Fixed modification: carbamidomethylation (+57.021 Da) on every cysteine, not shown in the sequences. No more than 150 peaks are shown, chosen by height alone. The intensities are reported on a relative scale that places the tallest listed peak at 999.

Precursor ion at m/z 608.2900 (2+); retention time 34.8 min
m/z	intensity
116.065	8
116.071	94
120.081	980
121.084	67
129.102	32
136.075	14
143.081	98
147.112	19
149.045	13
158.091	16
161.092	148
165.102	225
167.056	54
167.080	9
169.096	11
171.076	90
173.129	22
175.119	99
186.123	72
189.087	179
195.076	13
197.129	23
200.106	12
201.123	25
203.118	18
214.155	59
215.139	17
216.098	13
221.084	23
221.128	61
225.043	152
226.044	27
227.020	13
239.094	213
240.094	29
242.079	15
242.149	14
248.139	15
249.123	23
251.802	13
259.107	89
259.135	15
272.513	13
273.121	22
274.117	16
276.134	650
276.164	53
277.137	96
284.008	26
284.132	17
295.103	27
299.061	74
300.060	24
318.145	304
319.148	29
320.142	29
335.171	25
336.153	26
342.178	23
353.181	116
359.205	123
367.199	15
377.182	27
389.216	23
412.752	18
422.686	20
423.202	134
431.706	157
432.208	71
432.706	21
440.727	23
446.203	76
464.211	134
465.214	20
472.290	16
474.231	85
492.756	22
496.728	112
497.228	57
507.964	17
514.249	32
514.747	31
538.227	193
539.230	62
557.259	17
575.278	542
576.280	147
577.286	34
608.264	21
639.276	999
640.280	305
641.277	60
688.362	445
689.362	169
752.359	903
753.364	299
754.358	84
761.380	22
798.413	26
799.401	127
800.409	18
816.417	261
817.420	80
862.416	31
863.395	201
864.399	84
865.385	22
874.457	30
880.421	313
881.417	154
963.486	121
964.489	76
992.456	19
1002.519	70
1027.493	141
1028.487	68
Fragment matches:
175.12 y(1)
276.16 y(2)
423.20 y(3)
538.23 y(4)
639.28 y(5)
320.14 y(5)++
752.36 y(6)
880.42 y(7)
1027.49 y(8)
514.25 y(8)++
189.09 b(2)
336.15 b(3)
464.21 b(4)
158.09 y(1)-NH3
259.14 y(2)-NH3
359.21 y(3)-CH4SO
474.23 y(4)-CH4SO
575.28 y(5)-CH4SO
688.36 y(6)-CH4SO
816.42 y(7)-CH4SO
862.42 y(7)-H2O
863.40 y(7)-NH3
431.71 y(7)-H2O++
963.49 y(8)-CH4SO
171.08 b(2)-H2O
318.15 b(3)-H2O
446.20 b(4)-H2O
161.09 a(2)
197.13 internal IT-H2O
214.16 internal QI-CO
215.14 internal IT
221.13 internal TF-CO
242.15 internal QI
248.14 internal FQ-CO
249.12 internal TF
276.13 internal FQ
377.18 internal TFQ
389.22 internal FQI
120.08 Imm-F
121.08 Imm-F M+1
277.14 internal FQ M+1
319.15 b(3)-H2O M+1
432.21 y(7)-H2O++ M+1
432.71 y(7)-H2O++ M+2
465.21 b(4) M+1
514.75 y(8)++ M+1
539.23 y(4) M+1
576.28 y(5)-CH4SO M+1
577.29 y(5)-CH4SO M+2
640.28 y(5) M+1
689.36 y(6)-CH4SO M+1
753.36 y(6) M+1
817.42 y(7)-CH4SO M+1
864.40 y(7)-NH3 M+1
881.42 y(7) M+1
964.49 y(8)-CH4SO M+1
1028.49 y(8) M+1
Proposed peptide: STFQITDM(+15.99)TR - firm, 99%
Formula: C50H82N14O19S; Calculated mass: 1214.5601 Da; Precursor mass error: +4.4 ppm; Intensity explained: 79%; Protein: SH2 domain-containing protein 2A (SH2D2A, Q9NP31); Order not shown by the fragments: S1-T2

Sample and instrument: The sample analysed here came from Homo sapiens. Ion dissociation was performed by HCD.